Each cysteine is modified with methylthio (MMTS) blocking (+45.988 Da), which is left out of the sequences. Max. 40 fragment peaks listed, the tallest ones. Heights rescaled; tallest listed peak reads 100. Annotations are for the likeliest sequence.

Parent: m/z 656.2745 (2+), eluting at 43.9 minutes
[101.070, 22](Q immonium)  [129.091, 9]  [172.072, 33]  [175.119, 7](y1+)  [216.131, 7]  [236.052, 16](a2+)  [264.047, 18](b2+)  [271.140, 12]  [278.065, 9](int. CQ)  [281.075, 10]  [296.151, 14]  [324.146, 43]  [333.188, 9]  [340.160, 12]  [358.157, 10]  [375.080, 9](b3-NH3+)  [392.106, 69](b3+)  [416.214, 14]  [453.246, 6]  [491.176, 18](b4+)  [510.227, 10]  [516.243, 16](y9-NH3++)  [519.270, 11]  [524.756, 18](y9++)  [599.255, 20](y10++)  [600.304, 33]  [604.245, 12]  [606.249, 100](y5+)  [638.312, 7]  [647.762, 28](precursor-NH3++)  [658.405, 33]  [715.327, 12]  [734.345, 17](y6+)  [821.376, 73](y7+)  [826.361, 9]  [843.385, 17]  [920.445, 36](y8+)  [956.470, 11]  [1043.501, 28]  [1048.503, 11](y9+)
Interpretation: NCQVSKPGCQR
Confidence: 0.99
Other contenders: none
Molecular formula: C49H86N18O16S4
Share of listed intensity explained: 57%
Bonds covered: 7 of 10
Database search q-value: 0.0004
From protein: Transthyretin-like family protein (HPBE_LOCUS9296, A0A183FP04)
Residues: 88-98
Species: Heligmosomoides polygyrus
Measured neutral mass: 1310.534 Da

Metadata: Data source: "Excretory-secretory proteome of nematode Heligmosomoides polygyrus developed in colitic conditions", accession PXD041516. Organism: Heligmosomoides polygyrus bakeri. Experimental condition: material: excretory-secretory products; time: L4 stage (6 days post infection). Digested with trypsin. Acquired on LTQ Orbitrap Elite.